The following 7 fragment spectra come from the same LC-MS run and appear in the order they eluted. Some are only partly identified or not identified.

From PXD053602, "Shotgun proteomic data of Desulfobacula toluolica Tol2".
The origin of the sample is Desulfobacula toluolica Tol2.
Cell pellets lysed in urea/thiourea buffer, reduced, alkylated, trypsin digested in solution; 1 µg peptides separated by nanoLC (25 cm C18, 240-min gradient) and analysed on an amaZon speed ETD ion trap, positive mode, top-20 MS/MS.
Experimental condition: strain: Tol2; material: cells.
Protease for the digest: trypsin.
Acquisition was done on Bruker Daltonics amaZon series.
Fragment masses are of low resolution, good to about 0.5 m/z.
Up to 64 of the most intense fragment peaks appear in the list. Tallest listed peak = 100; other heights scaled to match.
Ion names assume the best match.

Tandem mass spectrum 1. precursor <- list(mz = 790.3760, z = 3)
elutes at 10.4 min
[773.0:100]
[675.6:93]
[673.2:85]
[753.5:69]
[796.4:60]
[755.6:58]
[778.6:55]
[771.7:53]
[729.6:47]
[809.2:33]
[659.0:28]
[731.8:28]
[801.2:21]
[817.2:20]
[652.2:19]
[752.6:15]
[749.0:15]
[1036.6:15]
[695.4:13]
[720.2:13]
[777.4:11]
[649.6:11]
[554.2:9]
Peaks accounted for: no assignments
Top candidate: unidentified

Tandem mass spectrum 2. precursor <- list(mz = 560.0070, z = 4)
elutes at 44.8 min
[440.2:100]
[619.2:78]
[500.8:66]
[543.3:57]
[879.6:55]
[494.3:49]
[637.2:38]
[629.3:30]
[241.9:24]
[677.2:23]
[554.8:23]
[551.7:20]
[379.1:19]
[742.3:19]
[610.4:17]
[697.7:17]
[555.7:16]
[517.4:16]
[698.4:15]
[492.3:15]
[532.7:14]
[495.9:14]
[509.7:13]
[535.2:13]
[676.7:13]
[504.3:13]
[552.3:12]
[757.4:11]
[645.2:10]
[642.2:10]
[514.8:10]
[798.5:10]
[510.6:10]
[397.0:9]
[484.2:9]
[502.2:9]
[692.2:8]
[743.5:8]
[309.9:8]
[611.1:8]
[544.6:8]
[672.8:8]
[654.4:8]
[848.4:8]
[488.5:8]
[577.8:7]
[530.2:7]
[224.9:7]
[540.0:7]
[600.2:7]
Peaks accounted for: b7++ 379.1 | y4 494.3 | b9++ 500.8 | b5 543.3 | y9++ 554.8 | y10++ 619.2 | y16+++ 637.2 | b6 642.2 | y11++ 677.2 | b7 or b13++ 757.4 | y13++ 798.5 | y14++ 848.4
Top candidate: RGDTIVDKDERPMETSMEK
How sure: almost certain
Runners-up: none

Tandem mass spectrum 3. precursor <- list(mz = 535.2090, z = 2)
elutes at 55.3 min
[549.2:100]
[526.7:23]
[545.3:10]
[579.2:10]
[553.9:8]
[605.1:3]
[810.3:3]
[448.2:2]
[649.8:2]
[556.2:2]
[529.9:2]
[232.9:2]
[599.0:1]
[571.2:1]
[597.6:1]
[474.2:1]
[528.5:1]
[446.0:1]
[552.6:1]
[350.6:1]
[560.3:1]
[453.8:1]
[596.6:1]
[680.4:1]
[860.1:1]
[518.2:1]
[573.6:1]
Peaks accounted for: no assignments
Top candidate: unidentified

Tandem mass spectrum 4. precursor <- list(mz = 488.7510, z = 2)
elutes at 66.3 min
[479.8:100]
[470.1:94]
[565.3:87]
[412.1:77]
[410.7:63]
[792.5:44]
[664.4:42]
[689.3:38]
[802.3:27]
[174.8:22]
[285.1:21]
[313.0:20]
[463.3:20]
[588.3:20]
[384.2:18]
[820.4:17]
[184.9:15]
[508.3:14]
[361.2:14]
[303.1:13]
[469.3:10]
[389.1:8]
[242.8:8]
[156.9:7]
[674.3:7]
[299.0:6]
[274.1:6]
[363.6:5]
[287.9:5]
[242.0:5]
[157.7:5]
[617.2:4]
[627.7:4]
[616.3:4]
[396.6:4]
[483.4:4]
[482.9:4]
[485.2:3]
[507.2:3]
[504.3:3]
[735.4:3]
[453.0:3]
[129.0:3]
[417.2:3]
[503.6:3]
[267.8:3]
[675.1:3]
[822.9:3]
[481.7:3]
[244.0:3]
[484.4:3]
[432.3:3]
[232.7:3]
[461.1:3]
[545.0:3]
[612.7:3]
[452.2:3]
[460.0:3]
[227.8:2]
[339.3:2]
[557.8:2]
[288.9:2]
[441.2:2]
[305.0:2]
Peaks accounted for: a2 129.0 | y2-H2O 285.1 | y2 303.1 | b4 389.1 | y6++ 410.7 | b5-H2O 470.1 | prec-H2O++ 479.8 | y4 588.3 | b6 674.3 | b6 13C 675.1 | y5 689.3 | b7 802.3 | y6 820.4
Top candidate: GVMTVWQR
How sure: more likely than not
Runners-up: none

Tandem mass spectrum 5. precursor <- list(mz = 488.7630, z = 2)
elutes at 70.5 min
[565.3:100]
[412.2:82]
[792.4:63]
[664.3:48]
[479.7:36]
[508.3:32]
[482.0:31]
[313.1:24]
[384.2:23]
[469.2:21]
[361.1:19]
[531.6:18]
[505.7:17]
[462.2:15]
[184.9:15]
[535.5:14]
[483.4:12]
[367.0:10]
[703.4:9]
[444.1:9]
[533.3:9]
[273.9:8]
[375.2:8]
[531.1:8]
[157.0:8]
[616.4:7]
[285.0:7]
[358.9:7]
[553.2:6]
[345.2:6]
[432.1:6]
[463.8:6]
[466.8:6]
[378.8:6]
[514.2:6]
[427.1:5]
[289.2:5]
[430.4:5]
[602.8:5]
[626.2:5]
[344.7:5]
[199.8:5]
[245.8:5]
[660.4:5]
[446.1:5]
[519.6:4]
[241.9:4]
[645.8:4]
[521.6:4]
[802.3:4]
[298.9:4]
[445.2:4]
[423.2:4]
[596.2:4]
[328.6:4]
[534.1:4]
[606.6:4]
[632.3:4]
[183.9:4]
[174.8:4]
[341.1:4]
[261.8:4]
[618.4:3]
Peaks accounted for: b2 273.9 | b3 345.2 | y3 375.2 | b4 444.1 | prec-H2O++ 479.7 | b5 531.1 | y5 533.3 | y5 13C 534.1 | y6 632.3 | y7 703.4 | b8 802.3
Top candidate: SWAVSALSR
How sure: highly likely
Runners-up: none

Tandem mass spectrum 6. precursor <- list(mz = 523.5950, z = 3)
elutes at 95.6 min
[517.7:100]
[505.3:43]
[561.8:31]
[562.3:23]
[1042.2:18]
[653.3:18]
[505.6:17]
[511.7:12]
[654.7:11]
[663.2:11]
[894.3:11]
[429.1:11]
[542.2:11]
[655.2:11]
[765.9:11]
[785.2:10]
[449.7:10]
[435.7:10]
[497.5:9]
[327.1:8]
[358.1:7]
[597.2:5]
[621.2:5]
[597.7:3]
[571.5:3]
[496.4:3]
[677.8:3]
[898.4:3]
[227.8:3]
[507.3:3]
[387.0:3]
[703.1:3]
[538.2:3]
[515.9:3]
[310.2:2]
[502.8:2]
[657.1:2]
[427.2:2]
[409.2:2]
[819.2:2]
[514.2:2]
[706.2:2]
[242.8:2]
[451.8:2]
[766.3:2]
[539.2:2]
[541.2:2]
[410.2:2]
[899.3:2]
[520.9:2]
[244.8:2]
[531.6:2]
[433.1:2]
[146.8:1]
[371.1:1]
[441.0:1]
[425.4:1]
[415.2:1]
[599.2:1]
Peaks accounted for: y2 310.2 | y5++ 327.1 | b3-H2O 358.1 | y3 409.2 | b4-H2O 429.1 | b8-H2O++ 449.7 | y8++ 505.3 | b9-H2O++ 507.3 | prec-H2O+++ 517.7 | y4 538.2 | b5-H2O 542.2 | y9++ 561.8 | y10++ 597.2 | b11-H2O++ 621.2 | y5 653.3 | y11++ 654.7 | b6-H2O 657.1 | y6 766.3 | b7-H2O 785.2 | y7 894.3 | b8-H2O 898.4
Top candidate: EMDALDKIDEVYK
How sure: almost certain
Runners-up: none

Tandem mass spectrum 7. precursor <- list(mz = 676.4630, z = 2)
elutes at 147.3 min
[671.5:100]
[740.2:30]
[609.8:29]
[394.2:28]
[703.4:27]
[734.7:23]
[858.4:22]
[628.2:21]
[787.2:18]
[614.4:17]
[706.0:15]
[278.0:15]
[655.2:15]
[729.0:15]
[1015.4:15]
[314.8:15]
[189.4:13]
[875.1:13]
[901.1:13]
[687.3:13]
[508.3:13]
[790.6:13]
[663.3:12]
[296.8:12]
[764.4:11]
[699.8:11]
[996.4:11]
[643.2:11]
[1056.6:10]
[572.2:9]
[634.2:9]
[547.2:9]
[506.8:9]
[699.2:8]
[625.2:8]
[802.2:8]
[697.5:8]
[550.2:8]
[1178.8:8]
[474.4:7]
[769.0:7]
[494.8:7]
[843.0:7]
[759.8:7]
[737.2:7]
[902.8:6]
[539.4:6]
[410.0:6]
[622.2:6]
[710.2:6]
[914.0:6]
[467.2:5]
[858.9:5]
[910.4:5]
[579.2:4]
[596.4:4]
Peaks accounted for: no assignments
Top candidate: no confident match